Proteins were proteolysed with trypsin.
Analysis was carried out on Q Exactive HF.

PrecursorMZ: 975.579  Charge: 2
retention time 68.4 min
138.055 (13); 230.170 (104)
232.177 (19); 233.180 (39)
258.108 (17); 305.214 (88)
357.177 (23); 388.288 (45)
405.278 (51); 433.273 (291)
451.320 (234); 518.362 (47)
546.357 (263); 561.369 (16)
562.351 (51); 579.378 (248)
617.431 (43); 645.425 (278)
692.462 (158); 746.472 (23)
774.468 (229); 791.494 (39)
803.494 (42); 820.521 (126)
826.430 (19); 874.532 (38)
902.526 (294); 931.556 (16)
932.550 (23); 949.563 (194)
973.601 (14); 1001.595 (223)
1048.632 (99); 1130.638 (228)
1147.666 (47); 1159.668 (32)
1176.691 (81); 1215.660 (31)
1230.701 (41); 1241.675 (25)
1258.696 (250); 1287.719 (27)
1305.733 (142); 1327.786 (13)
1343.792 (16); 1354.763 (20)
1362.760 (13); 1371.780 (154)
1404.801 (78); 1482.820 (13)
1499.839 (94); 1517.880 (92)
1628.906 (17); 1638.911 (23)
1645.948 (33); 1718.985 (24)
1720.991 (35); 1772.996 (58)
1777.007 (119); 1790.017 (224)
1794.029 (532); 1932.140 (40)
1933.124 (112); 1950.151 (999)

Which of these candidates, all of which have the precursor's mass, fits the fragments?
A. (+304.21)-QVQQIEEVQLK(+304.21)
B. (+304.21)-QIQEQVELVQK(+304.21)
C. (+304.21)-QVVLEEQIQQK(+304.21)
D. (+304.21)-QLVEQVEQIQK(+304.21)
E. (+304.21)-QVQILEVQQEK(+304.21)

The answer is (+304.21)-QLVEQVEQIQK(+304.21), option D. Matched b and y ions stand at 6 for A, 8 for B, 8 for C, 20 for D and 4 for E.

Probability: 99%
What each peak is:
mz,ion
258.108,int(EQ)
305.214,cleaved tag
357.177,int(VEQ)
405.278,a1
433.273,b1
451.320,y1
518.362,a2
546.357,b2
561.369,y2-H2O
562.351,y2-NH3
579.378,y2
617.431,a3
645.425,b3
692.462,y3
746.472,a4
774.468,b4
803.494,y4-NH3
820.521,y4
874.532,a5
902.526,b5
931.556,y5-H2O
949.563,y5
973.601,a6
1001.595,b6
1048.632,y6
1130.638,b7
1159.668,y7-NH3
1176.691,y7
1230.701,a8
1241.675,b8-NH3
1258.696,b8
1287.719,y8-H2O
1305.733,y8
1343.792,a9
1354.763,b9-NH3
1371.780,b9
1404.801,y9
1482.820,b10-NH3
1499.839,b10
1517.880,y10
1950.151,parent